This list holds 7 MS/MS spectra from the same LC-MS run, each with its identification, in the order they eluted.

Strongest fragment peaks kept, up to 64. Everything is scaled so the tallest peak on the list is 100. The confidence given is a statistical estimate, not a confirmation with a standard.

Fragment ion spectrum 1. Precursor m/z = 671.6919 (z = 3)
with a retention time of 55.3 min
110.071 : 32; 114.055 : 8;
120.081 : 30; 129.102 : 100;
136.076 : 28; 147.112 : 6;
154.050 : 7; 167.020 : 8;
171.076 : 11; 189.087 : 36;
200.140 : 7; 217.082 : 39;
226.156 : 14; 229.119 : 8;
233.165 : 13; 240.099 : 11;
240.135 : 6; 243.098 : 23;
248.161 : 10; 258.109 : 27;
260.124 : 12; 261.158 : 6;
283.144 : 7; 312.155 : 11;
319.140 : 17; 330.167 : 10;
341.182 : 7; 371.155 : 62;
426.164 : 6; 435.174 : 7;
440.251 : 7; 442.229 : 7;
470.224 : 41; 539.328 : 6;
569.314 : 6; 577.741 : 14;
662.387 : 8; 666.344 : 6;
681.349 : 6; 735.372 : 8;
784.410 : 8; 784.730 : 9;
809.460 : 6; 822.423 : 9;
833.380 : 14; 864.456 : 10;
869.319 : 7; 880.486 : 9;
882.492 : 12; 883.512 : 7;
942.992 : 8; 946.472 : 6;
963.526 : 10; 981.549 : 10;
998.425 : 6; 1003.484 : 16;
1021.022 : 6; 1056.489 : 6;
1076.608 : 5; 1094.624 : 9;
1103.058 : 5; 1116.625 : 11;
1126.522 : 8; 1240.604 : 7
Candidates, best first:
- KPDVVITEKGISDLAQHY [very strong]
From protein: T-complex protein 1 subunit gamma (CCT3, P49368) | Location: 286-303 | Residues the ladder does not order: T7-E8, S12-Q16, H17-Y18
Assignments:
110.071 : 32 = H immonium; 114.055 : 8 = ?;
120.081 : 30 = ?; 129.102 : 100 = ?;
136.076 : 28 = Y immonium; 147.112 : 6 = ?;
154.050 : 7 = ?; 167.020 : 8 = ?;
171.076 : 11 = ?; 189.087 : 36 = ?;
200.140 : 7 = ?; 217.082 : 39 = ?;
226.156 : 14 = b2; 229.119 : 8 = ?;
233.165 : 13 = ?; 240.099 : 11 = ?;
240.135 : 6 = ?; 243.098 : 23 = ?;
248.161 : 10 = ?; 258.109 : 27 = ?;
260.124 : 12 = ?; 261.158 : 6 = b5-H2O++;
283.144 : 7 = ?; 312.155 : 11 = internal PDV;
319.140 : 17 = y2; 330.167 : 10 = ?;
341.182 : 7 = b3; 371.155 : 62 = ?;
426.164 : 6 = ?; 435.174 : 7 = ?;
440.251 : 7 = b4; 442.229 : 7 = ?;
470.224 : 41 = ?; 539.328 : 6 = b5;
569.314 : 6 = ?; 577.741 : 14 = ?;
662.387 : 8 = ?; 666.344 : 6 = ?;
681.349 : 6 = y12++; 735.372 : 8 = ?;
784.410 : 8 = ?; 784.730 : 9 = ?;
809.460 : 6 = ?; 822.423 : 9 = ?;
833.380 : 14 = y7; 864.456 : 10 = ?;
869.319 : 7 = ?; 880.486 : 9 = ?;
882.492 : 12 = b8; 883.512 : 7 = ?;
942.992 : 8 = y17++; 946.472 : 6 = y8;
963.526 : 10 = ?; 981.549 : 10 = ?;
998.425 : 6 = ?; 1003.484 : 16 = y9;
1021.022 : 6 = ?; 1056.489 : 6 = ?;
1076.608 : 5 = ?; 1094.624 : 9 = ?;
1103.058 : 5 = ?; 1116.625 : 11 = ?;
1126.522 : 8 = ?; 1240.604 : 7 = ?

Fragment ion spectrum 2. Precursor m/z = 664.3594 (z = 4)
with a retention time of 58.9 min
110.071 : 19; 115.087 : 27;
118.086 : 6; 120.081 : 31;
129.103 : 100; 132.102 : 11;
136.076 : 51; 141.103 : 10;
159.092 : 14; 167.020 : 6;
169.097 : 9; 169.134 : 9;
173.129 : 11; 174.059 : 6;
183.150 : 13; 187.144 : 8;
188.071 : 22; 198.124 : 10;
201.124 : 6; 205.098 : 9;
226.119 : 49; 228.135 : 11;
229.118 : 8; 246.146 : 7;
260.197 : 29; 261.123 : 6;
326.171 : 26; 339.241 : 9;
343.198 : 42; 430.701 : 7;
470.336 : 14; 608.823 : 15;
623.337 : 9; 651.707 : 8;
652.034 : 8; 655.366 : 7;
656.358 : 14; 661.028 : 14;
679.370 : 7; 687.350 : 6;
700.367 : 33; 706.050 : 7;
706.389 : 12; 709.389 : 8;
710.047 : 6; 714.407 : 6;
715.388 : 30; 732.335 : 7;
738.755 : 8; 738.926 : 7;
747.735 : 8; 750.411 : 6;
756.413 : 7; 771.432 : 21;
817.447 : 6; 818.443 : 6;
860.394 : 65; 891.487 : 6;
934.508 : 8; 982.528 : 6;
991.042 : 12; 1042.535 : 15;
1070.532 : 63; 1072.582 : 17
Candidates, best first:
- ERLSVDYGKKSKLEFSIYPAPQV [strong]
Residues the ladder does not order: E1-D6, Y7-E14, F15-S16
Assignments:
110.071 : 19 = ?; 115.087 : 27 = ?;
118.086 : 6 = y1; 120.081 : 31 = F immonium;
129.103 : 100 = ?; 132.102 : 11 = ?;
136.076 : 51 = Y immonium; 141.103 : 10 = ?;
159.092 : 14 = ?; 167.020 : 6 = ?;
169.097 : 9 = ?; 169.134 : 9 = ?;
173.129 : 11 = ?; 174.059 : 6 = ?;
183.150 : 13 = ?; 187.144 : 8 = ?;
188.071 : 22 = ?; 198.124 : 10 = ?;
201.124 : 6 = ?; 205.098 : 9 = ?;
226.119 : 49 = ?; 228.135 : 11 = y2-H2O;
229.118 : 8 = y2-NH3; 246.146 : 7 = y2;
260.197 : 29 = ?; 261.123 : 6 = ?;
326.171 : 26 = y3-NH3; 339.241 : 9 = ?;
343.198 : 42 = y3; 430.701 : 7 = ?;
470.336 : 14 = ?; 608.823 : 15 = ?;
623.337 : 9 = b16+++; 651.707 : 8 = ?;
652.034 : 8 = ?; 655.366 : 7 = ?;
656.358 : 14 = ?; 661.028 : 14 = b17+++;
679.370 : 7 = ?; 687.350 : 6 = ?;
700.367 : 33 = b6; 706.050 : 7 = ?;
706.389 : 12 = ?; 709.389 : 8 = ?;
710.047 : 6 = ?; 714.407 : 6 = ?;
715.388 : 30 = b18+++; 732.335 : 7 = ?;
738.755 : 8 = ?; 738.926 : 7 = ?;
747.735 : 8 = b19+++; 750.411 : 6 = ?;
756.413 : 7 = ?; 771.432 : 21 = ?;
817.447 : 6 = b14++; 818.443 : 6 = ?;
860.394 : 65 = ?; 891.487 : 6 = ?;
934.508 : 8 = b16++; 982.528 : 6 = b17-NH3++;
991.042 : 12 = b17++; 1042.535 : 15 = ?;
1070.532 : 63 = ?; 1072.582 : 17 = b18++

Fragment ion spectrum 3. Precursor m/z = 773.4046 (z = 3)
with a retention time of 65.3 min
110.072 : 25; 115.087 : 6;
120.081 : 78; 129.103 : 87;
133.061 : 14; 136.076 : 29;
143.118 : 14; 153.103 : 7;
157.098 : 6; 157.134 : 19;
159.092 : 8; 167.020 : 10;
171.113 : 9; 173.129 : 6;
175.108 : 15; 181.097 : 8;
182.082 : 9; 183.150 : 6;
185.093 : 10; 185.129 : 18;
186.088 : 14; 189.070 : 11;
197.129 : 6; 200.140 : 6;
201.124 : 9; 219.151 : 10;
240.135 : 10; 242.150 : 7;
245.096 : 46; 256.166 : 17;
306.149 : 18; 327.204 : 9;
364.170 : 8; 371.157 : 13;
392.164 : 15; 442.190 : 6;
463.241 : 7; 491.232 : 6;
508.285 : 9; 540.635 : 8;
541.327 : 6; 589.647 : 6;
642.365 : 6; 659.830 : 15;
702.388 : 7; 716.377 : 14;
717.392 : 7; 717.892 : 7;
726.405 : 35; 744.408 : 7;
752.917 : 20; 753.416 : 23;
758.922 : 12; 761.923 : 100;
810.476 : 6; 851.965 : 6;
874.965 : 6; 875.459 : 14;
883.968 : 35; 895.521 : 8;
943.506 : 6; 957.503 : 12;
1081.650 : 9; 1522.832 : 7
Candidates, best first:
- QGGAKRVIISAPSADAPM[+15.9949]FVMGV [strong]
From protein: Glyceraldehyde-3-phosphate dehydrogenase (GAPDH, P04406) | Location: 113-135 | Residues the ladder does not order: Q1-G2, G3-A11, P12-D15, P17-M18, G22-V23
Assignments:
110.072 : 25 = ?; 115.087 : 6 = ?;
120.081 : 78 = F immonium; 129.103 : 87 = ?;
133.061 : 14 = ?; 136.076 : 29 = ?;
143.118 : 14 = ?; 153.103 : 7 = ?;
157.098 : 6 = y2-H2O; 157.134 : 19 = ?;
159.092 : 8 = ?; 167.020 : 10 = ?;
171.113 : 9 = ?; 173.129 : 6 = internal IS-CO;
175.108 : 15 = y2; 181.097 : 8 = ?;
182.082 : 9 = ?; 183.150 : 6 = ?;
185.093 : 10 = internal PS; 185.129 : 18 = ?;
186.088 : 14 = b2; 189.070 : 11 = internal MG;
197.129 : 6 = ?; 200.140 : 6 = internal AK;
201.124 : 9 = internal IS; 219.151 : 10 = ?;
240.135 : 10 = ?; 242.150 : 7 = ?;
245.096 : 46 = internal PM[+15.9949]; 256.166 : 17 = ?;
306.149 : 18 = y3; 327.204 : 9 = ?;
364.170 : 8 = ?; 371.157 : 13 = internal PSAD;
392.164 : 15 = internal PM[+15.9949]F; 442.190 : 6 = ?;
463.241 : 7 = ?; 491.232 : 6 = internal PM[+15.9949]FV;
508.285 : 9 = ?; 540.635 : 8 = ?;
541.327 : 6 = b11++; 589.647 : 6 = ?;
642.365 : 6 = ?; 659.830 : 15 = ?;
702.388 : 7 = ?; 716.377 : 14 = ?;
717.392 : 7 = b15-H2O++; 717.892 : 7 = b15-NH3++;
726.405 : 35 = b15++; 744.408 : 7 = ?;
752.917 : 20 = b16-H2O++; 753.416 : 23 = b16-NH3++;
758.922 : 12 = ?; 761.923 : 100 = b16++;
810.476 : 6 = ?; 851.965 : 6 = ?;
874.965 : 6 = b18-H2O++; 875.459 : 14 = b18-NH3++;
883.968 : 35 = b18++; 895.521 : 8 = ?;
943.506 : 6 = ?; 957.503 : 12 = b19++;
1081.650 : 9 = b11; 1522.832 : 7 = b16

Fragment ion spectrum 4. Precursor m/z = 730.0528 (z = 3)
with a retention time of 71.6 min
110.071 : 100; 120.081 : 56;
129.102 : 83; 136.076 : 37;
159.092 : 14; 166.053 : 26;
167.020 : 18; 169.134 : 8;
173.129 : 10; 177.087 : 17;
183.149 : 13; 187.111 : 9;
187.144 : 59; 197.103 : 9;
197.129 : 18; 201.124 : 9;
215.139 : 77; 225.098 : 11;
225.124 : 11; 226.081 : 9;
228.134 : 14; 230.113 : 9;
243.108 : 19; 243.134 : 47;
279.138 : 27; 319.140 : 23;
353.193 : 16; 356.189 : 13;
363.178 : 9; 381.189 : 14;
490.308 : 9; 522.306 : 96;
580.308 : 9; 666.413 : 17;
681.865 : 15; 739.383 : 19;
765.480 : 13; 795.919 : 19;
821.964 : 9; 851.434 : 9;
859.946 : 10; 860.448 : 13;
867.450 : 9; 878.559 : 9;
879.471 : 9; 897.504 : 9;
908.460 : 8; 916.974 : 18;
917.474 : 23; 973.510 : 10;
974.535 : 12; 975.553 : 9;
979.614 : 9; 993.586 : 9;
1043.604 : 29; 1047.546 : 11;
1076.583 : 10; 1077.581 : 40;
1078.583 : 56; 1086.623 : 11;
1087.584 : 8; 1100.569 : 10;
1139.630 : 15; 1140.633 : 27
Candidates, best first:
- ELINQLDGFDPRGNIKVLM[+15.9949] [very strong]
From protein: 26S proteasome regulatory subunit 7 (PSMC2, P35998) | Location: 301-319 | Residues the ladder does not order: E1-L2, G8-D10, P11-V17
Assignments:
110.071 : 100 = ?; 120.081 : 56 = F immonium;
129.102 : 83 = ?; 136.076 : 37 = ?;
159.092 : 14 = ?; 166.053 : 26 = y1;
167.020 : 18 = ?; 169.134 : 8 = ?;
173.129 : 10 = ?; 177.087 : 17 = ?;
183.149 : 13 = ?; 187.111 : 9 = ?;
187.144 : 59 = ?; 197.103 : 9 = ?;
197.129 : 18 = ?; 201.124 : 9 = ?;
215.139 : 77 = a2; 225.098 : 11 = ?;
225.124 : 11 = b2-H2O; 226.081 : 9 = ?;
228.134 : 14 = ?; 230.113 : 9 = ?;
243.108 : 19 = ?; 243.134 : 47 = b2;
279.138 : 27 = y2; 319.140 : 23 = ?;
353.193 : 16 = ?; 356.189 : 13 = ?;
363.178 : 9 = ?; 381.189 : 14 = ?;
490.308 : 9 = y9-CH4SO++; 522.306 : 96 = y9++;
580.308 : 9 = b5-H2O; 666.413 : 17 = ?;
681.865 : 15 = y12++; 739.383 : 19 = y13++;
765.480 : 13 = ?; 795.919 : 19 = y14++;
821.964 : 9 = ?; 851.434 : 9 = y15-NH3++;
859.946 : 10 = y15++; 860.448 : 13 = y15++ M+1;
867.450 : 9 = ?; 878.559 : 9 = ?;
879.471 : 9 = ?; 897.504 : 9 = ?;
908.460 : 8 = y16-NH3++; 916.974 : 18 = y16++;
917.474 : 23 = y16++ M+1; 973.510 : 10 = y17++;
974.535 : 12 = ?; 975.553 : 9 = ?;
979.614 : 9 = ?; 993.586 : 9 = ?;
1043.604 : 29 = y9; 1047.546 : 11 = ?;
1076.583 : 10 = ?; 1077.581 : 40 = ?;
1078.583 : 56 = ?; 1086.623 : 11 = ?;
1087.584 : 8 = ?; 1100.569 : 10 = ?;
1139.630 : 15 = ?; 1140.633 : 27 = ?

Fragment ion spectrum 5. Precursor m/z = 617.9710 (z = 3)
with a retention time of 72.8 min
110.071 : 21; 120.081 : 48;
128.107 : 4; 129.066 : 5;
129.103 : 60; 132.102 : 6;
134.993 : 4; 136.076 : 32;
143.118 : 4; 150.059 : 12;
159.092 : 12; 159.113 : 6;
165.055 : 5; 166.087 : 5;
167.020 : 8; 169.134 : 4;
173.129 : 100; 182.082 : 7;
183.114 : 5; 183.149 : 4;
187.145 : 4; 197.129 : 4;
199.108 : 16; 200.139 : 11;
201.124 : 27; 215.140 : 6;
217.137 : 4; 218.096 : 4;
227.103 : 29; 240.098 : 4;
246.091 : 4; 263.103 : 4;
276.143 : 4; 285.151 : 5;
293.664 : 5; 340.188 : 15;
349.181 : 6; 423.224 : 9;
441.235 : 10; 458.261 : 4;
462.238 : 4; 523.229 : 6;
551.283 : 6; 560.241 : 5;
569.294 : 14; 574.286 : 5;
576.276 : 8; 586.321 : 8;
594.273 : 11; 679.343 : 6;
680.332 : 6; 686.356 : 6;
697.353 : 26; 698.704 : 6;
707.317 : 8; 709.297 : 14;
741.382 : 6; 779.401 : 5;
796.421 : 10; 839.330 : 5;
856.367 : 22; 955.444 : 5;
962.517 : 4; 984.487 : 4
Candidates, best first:
- TVPELTQQVFDAKNMM [strong]
From protein: Tubulin beta chain (TUBB, P07437) | Location: 285-300 | Residues the ladder does not order: T1-V2, P3-Q8, K13-M15
Assignments:
110.071 : 21 = ?; 120.081 : 48 = F immonium;
128.107 : 4 = ?; 129.066 : 5 = ?;
129.103 : 60 = ?; 132.102 : 6 = ?;
134.993 : 4 = ?; 136.076 : 32 = ?;
143.118 : 4 = ?; 150.059 : 12 = y1;
159.092 : 12 = ?; 159.113 : 6 = ?;
165.055 : 5 = ?; 166.087 : 5 = ?;
167.020 : 8 = ?; 169.134 : 4 = ?;
173.129 : 100 = a2; 182.082 : 7 = ?;
183.114 : 5 = b2-H2O; 183.149 : 4 = ?;
187.145 : 4 = ?; 197.129 : 4 = ?;
199.108 : 16 = ?; 200.139 : 11 = ?;
201.124 : 27 = b2; 215.140 : 6 = ?;
217.137 : 4 = ?; 218.096 : 4 = ?;
227.103 : 29 = ?; 240.098 : 4 = ?;
246.091 : 4 = ?; 263.103 : 4 = ?;
276.143 : 4 = ?; 285.151 : 5 = ?;
293.664 : 5 = ?; 340.188 : 15 = internal PEL;
349.181 : 6 = ?; 423.224 : 9 = ?;
441.235 : 10 = internal PELT; 458.261 : 4 = ?;
462.238 : 4 = ?; 523.229 : 6 = y4;
551.283 : 6 = ?; 560.241 : 5 = ?;
569.294 : 14 = internal PELTQ; 574.286 : 5 = ?;
576.276 : 8 = ?; 586.321 : 8 = ?;
594.273 : 11 = y5; 679.343 : 6 = ?;
680.332 : 6 = ?; 686.356 : 6 = ?;
697.353 : 26 = internal PELTQQ; 698.704 : 6 = ?;
707.317 : 8 = ?; 709.297 : 14 = y6;
741.382 : 6 = ?; 779.401 : 5 = ?;
796.421 : 10 = ?; 839.330 : 5 = y7-NH3;
856.367 : 22 = y7; 955.444 : 5 = y8;
962.517 : 4 = ?; 984.487 : 4 = ?

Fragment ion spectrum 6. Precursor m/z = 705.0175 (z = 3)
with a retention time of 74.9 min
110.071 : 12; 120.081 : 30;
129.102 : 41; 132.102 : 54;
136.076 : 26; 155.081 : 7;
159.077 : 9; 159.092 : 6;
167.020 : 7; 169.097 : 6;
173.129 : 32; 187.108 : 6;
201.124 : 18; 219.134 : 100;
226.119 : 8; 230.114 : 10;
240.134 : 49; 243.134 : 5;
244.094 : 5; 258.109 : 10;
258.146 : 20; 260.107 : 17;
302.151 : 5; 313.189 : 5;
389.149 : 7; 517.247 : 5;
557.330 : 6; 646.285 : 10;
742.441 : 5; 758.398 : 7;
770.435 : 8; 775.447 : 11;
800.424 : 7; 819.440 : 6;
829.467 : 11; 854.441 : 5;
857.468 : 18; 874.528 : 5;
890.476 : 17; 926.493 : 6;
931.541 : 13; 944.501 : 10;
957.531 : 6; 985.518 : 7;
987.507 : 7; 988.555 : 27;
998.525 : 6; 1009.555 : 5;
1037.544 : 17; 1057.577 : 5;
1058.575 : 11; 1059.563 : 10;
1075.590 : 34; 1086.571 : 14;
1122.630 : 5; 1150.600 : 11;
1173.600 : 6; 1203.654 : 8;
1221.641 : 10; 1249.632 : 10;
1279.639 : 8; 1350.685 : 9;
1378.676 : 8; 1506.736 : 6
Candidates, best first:
- ASVMQEYTQSGGVRPFGVSL [very strong]
From protein: Proteasome subunit alpha type-2 (PSMA2, P25787) | Location: 115-134 | Residues the ladder does not order: A1-S2, M4-Q5, Y7-T8, R14-V18
Assignments:
110.071 : 12 = ?; 120.081 : 30 = F immonium;
129.102 : 41 = ?; 132.102 : 54 = y1;
136.076 : 26 = Y immonium; 155.081 : 7 = ?;
159.077 : 9 = b2; 159.092 : 6 = ?;
167.020 : 7 = ?; 169.097 : 6 = internal SV-H2O;
173.129 : 32 = ?; 187.108 : 6 = internal SV;
201.124 : 18 = y2-H2O; 219.134 : 100 = y2;
226.119 : 8 = ?; 230.114 : 10 = internal TQ;
240.134 : 49 = b3-H2O; 243.134 : 5 = ?;
244.094 : 5 = ?; 258.109 : 10 = internal QE;
258.146 : 20 = b3; 260.107 : 17 = internal MQ;
302.151 : 5 = internal PFG; 313.189 : 5 = ?;
389.149 : 7 = internal MQE; 517.247 : 5 = b5;
557.330 : 6 = ?; 646.285 : 10 = b6;
742.441 : 5 = ?; 758.398 : 7 = ?;
770.435 : 8 = ?; 775.447 : 11 = y7;
800.424 : 7 = ?; 819.440 : 6 = ?;
829.467 : 11 = ?; 854.441 : 5 = ?;
857.468 : 18 = ?; 874.528 : 5 = y8;
890.476 : 17 = ?; 926.493 : 6 = ?;
931.541 : 13 = y9; 944.501 : 10 = ?;
957.531 : 6 = ?; 985.518 : 7 = ?;
987.507 : 7 = ?; 988.555 : 27 = y10;
998.525 : 6 = ?; 1009.555 : 5 = ?;
1037.544 : 17 = ?; 1057.577 : 5 = y11-H2O;
1058.575 : 11 = y11-NH3; 1059.563 : 10 = ?;
1075.590 : 34 = y11; 1086.571 : 14 = ?;
1122.630 : 5 = ?; 1150.600 : 11 = ?;
1173.600 : 6 = ?; 1203.654 : 8 = y12;
1221.641 : 10 = ?; 1249.632 : 10 = ?;
1279.639 : 8 = ?; 1350.685 : 9 = ?;
1378.676 : 8 = ?; 1506.736 : 6 = ?

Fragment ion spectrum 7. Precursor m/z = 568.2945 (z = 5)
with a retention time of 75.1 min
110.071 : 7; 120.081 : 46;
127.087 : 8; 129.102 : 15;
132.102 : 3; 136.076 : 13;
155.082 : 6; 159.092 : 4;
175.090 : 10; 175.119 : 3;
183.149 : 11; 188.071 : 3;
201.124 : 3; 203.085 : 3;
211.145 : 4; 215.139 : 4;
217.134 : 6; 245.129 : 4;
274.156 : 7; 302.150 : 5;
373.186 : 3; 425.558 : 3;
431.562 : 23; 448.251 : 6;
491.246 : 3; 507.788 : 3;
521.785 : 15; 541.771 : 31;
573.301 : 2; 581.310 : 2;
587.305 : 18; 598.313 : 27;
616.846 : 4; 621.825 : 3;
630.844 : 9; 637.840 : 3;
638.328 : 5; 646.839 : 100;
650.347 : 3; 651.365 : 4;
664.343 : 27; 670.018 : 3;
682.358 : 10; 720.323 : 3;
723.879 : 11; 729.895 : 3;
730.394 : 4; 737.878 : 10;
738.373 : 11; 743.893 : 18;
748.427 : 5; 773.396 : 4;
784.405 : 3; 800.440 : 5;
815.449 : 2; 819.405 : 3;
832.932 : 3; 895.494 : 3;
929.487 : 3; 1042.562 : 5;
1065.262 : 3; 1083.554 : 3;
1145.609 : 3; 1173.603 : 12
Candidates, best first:
- PFPRLHFFMPGFAPLTSRGSQQYR [very strong]
Residues the ladder does not order: P1-F2, P3-H6, S17-Y23
Assignments:
110.071 : 7 = H immonium; 120.081 : 46 = F immonium;
127.087 : 8 = internal PG-CO; 129.102 : 15 = ?;
132.102 : 3 = ?; 136.076 : 13 = Y immonium;
155.082 : 6 = internal PG; 159.092 : 4 = ?;
175.090 : 10 = ?; 175.119 : 3 = y1;
183.149 : 11 = internal PL-CO; 188.071 : 3 = ?;
201.124 : 3 = ?; 203.085 : 3 = ?;
211.145 : 4 = internal PL; 215.139 : 4 = internal LT;
217.134 : 6 = a2; 245.129 : 4 = b2;
274.156 : 7 = ?; 302.150 : 5 = internal PGF;
373.186 : 3 = internal PGFA; 425.558 : 3 = ?;
431.562 : 23 = y11+++; 448.251 : 6 = b7++;
491.246 : 3 = y8++; 507.788 : 3 = ?;
521.785 : 15 = b8++; 541.771 : 31 = y9++;
573.301 : 2 = ?; 581.310 : 2 = ?;
587.305 : 18 = b9++; 598.313 : 27 = y10++;
616.846 : 4 = ?; 621.825 : 3 = ?;
630.844 : 9 = ?; 637.840 : 3 = y11-H2O++;
638.328 : 5 = y11-NH3++; 646.839 : 100 = y11++;
650.347 : 3 = ?; 651.365 : 4 = ?;
664.343 : 27 = b11++; 670.018 : 3 = ?;
682.358 : 10 = y12++; 720.323 : 3 = ?;
723.879 : 11 = ?; 729.895 : 3 = ?;
730.394 : 4 = ?; 737.878 : 10 = b12++;
738.373 : 11 = b12++ M+1; 743.893 : 18 = ?;
748.427 : 5 = b6; 773.396 : 4 = b13++;
784.405 : 3 = y14++; 800.440 : 5 = ?;
815.449 : 2 = ?; 819.405 : 3 = ?;
832.932 : 3 = y15++; 895.494 : 3 = b7;
929.487 : 3 = ?; 1042.562 : 5 = b8;
1065.262 : 3 = ?; 1083.554 : 3 = ?;
1145.609 : 3 = a9; 1173.603 : 12 = b9

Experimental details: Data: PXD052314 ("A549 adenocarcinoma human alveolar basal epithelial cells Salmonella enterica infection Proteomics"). The study's record names Escherichia coli and Homo sapiens. The study asks whether proteasome-derived peptides act as antimicrobial defense peptides and how proteasome composition changes during bacterial infection. A549 lung epithelial cells were infected with Salmonella enterica for 1 or 4 hours in triplicate and analysed by whole-cell shotgun proteomics, peptidomics of proteasome-derived peptides (MAPP) and proteasome pull-down proteomics. Undigested sample; no protease applied. Measured on Orbitrap Exploris 480 (HCD).